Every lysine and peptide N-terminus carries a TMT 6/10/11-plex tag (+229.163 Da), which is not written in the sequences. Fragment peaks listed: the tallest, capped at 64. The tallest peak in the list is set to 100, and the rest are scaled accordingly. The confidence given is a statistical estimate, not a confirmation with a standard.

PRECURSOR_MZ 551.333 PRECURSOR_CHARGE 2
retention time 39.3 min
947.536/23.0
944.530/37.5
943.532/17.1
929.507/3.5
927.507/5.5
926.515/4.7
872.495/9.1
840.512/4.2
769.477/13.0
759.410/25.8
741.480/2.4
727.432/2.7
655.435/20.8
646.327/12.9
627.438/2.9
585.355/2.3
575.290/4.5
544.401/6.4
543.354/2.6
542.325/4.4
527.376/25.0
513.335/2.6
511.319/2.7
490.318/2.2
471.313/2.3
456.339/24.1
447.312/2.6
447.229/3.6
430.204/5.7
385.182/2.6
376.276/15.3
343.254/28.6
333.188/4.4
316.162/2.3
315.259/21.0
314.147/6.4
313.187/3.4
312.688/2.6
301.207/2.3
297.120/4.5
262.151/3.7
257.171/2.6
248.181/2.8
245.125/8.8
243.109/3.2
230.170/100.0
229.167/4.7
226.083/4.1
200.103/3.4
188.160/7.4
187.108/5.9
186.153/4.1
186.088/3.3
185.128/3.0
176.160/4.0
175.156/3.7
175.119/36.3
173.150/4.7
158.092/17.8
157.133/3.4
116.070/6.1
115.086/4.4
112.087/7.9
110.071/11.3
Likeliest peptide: ILAQNASR 99%
Modifications: only the fixed ones; Formula: C44[13C]4H85N14[15N]O14; Calculated mass: 1100.6505 Da; Cleavages seen: 7 of 7; Taxon: Homo sapiens; Measured neutral mass: 1100.651 Da; Specificity: one end was not made by the enzyme
Identified fragments: imm(R-NH3) at 112.09; internal LA-CO at 157.13; y1-NH3 at 158.09; y1 at 175.12; internal LA at 185.13; internal NA at 186.09; internal AQ at 200.10; cleaved tag at 230.17; internal QN at 243.11; y2-NH3 at 245.13; y2 at 262.15; internal LAQ at 313.19; internal AQN at 314.15; a1 at 315.26; y3-NH3 at 316.16; y3 at 333.19; b1 at 343.25; internal AQNA at 385.18; y4-NH3 at 430.20; y4 at 447.23; b2 at 456.34; b3 at 527.38; p-H2O++ at 542.33; y5 at 575.29; a4 at 627.44; y6 at 646.33; b4 at 655.44; a5 at 741.48; y7 at 759.41; b5 at 769.48; b6 at 840.51

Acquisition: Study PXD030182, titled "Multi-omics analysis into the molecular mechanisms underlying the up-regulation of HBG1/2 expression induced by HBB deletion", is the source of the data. Sample origin: Homo sapiens. Conditions of this sample: strain: HUDEP2; material: cells; mixed conditions: wild type and HBB knockout. The digest was prepared with trypsin. MS2 spectra: HCD, acquired on LTQ Orbitrap.